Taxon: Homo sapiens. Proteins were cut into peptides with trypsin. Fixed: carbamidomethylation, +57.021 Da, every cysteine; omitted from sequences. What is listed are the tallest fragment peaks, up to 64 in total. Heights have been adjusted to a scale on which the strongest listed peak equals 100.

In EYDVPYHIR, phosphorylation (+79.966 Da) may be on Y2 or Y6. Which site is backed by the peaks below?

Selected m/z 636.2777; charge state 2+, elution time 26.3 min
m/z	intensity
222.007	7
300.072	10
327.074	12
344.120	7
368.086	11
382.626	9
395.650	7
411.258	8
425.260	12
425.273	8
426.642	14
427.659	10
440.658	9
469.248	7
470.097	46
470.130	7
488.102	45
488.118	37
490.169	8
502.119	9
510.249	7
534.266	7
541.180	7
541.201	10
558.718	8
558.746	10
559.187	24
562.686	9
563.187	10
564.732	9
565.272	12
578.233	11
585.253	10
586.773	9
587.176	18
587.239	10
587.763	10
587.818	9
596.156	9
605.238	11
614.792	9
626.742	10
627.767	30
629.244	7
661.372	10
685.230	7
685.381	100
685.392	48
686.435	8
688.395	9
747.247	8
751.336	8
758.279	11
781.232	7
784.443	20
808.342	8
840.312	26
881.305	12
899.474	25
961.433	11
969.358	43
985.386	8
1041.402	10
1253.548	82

b3 at 488.102, y5 at 685.381 and y7 at 899.474 will fit Y2 but will not fit Y6. The site is Y2: EY[Phospho]DVPYHIR.

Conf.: 99%
Explained peaks:
* 425.260 = y3
* 685.381 = y5
* 784.443 = y6
* 899.474 = y7
* 488.102 = b3
* 587.176 = b4
* 470.097 = b3-H2O
* 627.767 = precursor-NH3²⁺